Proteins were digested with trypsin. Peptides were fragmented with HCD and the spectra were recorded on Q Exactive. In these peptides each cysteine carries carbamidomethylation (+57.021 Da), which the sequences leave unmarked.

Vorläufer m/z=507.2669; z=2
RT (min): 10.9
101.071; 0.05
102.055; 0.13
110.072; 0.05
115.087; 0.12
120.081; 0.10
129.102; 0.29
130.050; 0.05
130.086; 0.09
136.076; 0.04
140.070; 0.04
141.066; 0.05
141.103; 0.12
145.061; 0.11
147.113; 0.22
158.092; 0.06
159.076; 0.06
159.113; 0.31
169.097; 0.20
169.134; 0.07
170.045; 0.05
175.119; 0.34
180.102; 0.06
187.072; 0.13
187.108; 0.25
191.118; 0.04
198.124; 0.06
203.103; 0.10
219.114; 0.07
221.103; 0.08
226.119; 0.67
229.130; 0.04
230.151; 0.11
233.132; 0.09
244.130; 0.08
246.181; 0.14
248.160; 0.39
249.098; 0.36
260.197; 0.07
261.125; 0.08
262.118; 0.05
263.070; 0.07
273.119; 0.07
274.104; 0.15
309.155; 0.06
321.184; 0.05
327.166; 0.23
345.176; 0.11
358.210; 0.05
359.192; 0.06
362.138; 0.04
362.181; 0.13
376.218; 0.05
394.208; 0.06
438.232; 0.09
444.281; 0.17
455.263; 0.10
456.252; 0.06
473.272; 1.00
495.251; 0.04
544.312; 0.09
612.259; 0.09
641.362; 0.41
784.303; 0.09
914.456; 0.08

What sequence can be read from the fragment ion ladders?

The precursor ion at m/z 507.2669 carries charge 2+, so its neutral mass is 1012.519 Da.

We read the y series from the C-terminus, starting from water plus a proton (19.018):
y1 147.113: +128.095 = K
y2 248.160: +101.047 = T
y3 376.218: +128.058 = Q
y4 473.272: +97.054 = P
y5 544.312: +71.040 = A
y6 641.362: +97.050 = P
y ion 914.456: +273.094 = a gap consistent with S + W
What remains between the final y ion and the whole peptide (MH+)? 99.07 = V

b-ion ladder, read starting at the N-terminus, from a single proton (1.007):
b2 187.108: +186.101 = a gap consistent with S + V
b3 244.130: +57.022 = G

Given the precursor mass, the b ion at 187.108 and the y ion at 914.456 break bonds that are 87.03 apart: S
Given the precursor mass, the b ion at 244.130 and the y ion at 641.362 break bonds that are 129.04 apart: E

The peptide that matches is VSGEPAPQTK, with a calculated mass of 1012.519 Da.

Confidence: 99%
Identified fragments: 101.07 imm Q; 102.06 imm E; 129.10 y1-18; 130.09 y1-17; 145.06 int SG; 147.11 y1; 159.08 int GE-28; 159.11 a2; 169.10 b2-18; 187.07 int GE; 187.11 b2; 226.12 b3-18; 230.15 y2-18; 244.13 b3; 248.16 y2; 274.10 int SGE; 309.16 int PQT-18; 321.18 y6^2+; 327.17 int PQT; 358.21 y3-18; 359.19 y3-17; 376.22 y3; 394.21 int PAPQ; 455.26 y4-18; 473.27 y4; 544.31 y5; 641.36 y6; 914.46 y9